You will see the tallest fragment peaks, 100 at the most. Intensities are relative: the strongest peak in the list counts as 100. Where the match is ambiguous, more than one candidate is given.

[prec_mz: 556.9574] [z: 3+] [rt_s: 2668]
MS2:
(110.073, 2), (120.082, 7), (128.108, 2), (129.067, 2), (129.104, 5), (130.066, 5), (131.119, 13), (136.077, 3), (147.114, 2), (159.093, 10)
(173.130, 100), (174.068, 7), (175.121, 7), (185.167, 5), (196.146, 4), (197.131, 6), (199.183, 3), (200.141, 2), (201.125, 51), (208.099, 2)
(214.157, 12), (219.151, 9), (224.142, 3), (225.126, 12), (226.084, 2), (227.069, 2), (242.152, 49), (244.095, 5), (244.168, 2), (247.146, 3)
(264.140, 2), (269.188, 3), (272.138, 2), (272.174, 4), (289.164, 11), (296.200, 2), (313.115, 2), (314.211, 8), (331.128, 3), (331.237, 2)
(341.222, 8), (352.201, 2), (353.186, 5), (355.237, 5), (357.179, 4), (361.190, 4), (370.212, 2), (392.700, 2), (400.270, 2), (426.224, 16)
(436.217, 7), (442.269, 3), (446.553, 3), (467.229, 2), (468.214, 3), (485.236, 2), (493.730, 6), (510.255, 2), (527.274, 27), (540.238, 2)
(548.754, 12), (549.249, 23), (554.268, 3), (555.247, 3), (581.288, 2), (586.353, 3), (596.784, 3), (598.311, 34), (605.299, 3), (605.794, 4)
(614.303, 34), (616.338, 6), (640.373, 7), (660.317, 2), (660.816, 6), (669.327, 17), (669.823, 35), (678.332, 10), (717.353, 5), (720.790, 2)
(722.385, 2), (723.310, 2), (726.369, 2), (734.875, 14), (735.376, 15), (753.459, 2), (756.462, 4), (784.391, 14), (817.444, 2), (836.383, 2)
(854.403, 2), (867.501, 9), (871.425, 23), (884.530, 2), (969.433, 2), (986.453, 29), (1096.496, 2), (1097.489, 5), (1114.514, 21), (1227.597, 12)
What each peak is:
173.13,a2
201.13,b2
242.15,internal LQ
669.82,y11-NH3²⁺
598.31,y5
614.30,y10²⁺
986.45,y8
527.27,y4
549.25,y9-NH3²⁺
871.43,y7
1114.51,y9
669.33,y11-H2O²⁺
426.22,y3
735.38,y12²⁺ 13C
734.88,y12²⁺
784.39,y6
214.16,internal LQ-CO
548.75,y9-H2O²⁺
1227.60,y10
289.16,y2
159.09,immonium W
678.33,y11²⁺
314.21,b3
436.22,y7²⁺
175.12,y1
493.73,y8²⁺
244.10,internal QD
355.24,internal LLQ
1097.49,y9-NH3
357.18,internal IQD
605.79,y10-NH3²⁺
442.27,b4
605.30,y10-H2O²⁺
331.13,internal QDS
110.07,immonium H
581.29,y5-NH3
272.14,y2-NH3
854.40,y7-NH3
370.21,internal QIQ
969.43,y8-NH3
1096.50,y9-H2O
392.70,y6²⁺
485.24,internal QIQD
313.12,internal QDS-H2O
296.20,b3-H2O
264.14,y4²⁺
Call: SLLQIQDSWATHNR
ID confidence: 0.99
Other candidates: -
Modified residues: none
Theoretical neutral mass: 1667.8380 Da
Mass error: +7.4 ppm
Bond coverage: 12 of 13
Protein match: BMP/retinoic acid-inducible neural-specific protein 2 (BRINP2, Q9C0B6)
Residues: 319-332
Observed mass: 1667.850 Da
Residues whose order the peaks leave open: S1-L2

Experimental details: Sample from Homo sapiens. Ion dissociation was performed by HCD.